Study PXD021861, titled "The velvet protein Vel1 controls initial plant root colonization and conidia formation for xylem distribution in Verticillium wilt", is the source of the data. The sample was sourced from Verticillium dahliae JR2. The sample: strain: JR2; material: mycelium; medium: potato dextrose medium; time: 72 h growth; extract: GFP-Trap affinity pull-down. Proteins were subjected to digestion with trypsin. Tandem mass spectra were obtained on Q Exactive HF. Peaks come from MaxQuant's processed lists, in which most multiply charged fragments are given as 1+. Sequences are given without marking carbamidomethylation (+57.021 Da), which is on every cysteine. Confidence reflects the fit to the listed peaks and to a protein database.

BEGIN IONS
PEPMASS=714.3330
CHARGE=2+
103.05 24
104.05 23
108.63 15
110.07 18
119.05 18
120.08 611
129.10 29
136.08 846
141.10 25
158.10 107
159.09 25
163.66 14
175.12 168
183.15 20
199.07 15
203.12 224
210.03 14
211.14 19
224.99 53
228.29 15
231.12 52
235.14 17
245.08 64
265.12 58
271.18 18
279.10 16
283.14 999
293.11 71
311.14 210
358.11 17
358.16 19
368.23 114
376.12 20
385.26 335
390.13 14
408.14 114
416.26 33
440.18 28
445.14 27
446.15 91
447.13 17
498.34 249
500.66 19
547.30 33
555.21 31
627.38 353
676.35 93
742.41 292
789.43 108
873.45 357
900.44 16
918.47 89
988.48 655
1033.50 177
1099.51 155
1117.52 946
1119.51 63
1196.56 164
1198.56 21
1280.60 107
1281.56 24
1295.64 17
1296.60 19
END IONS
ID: FYEDMDELPLR (confidence 90%)
Precursor mass error: +5.3 ppm; Share of listed intensity explained: 79%; Bonds covered: 8 of 10; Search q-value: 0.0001; Taxon: Verticillium dahliae; Precursor neutral mass: 1426.651 Da
Peak labels: {"y1+": 175.12, "y3+": 385.26, "y4+": 498.34, "y5+": 627.38, "y6+": 742.41, "y7+": 873.45, "y8+": 988.48, "y9+": 1117.52, "b2+": 311.14, "b3+": 440.18, "b4+": 555.21, "y2-NH3+": 271.18, "y3-NH3+": 368.23, "y9-H2O+": 1099.51, "a2+": 283.14, "internal LP-CO": 183.15, "internal LP": 211.14, "internal ED": 245.08, "internal YE-CO": 265.12, "internal YE": 293.11, "internal EDM-H2O": 358.11, "internal DEL": 358.16, "internal EDM": 376.12, "internal YED-H2O": 390.13, "internal YED": 408.14, "imm. M": 104.05, "imm. F": 120.08, "imm. Y": 136.08}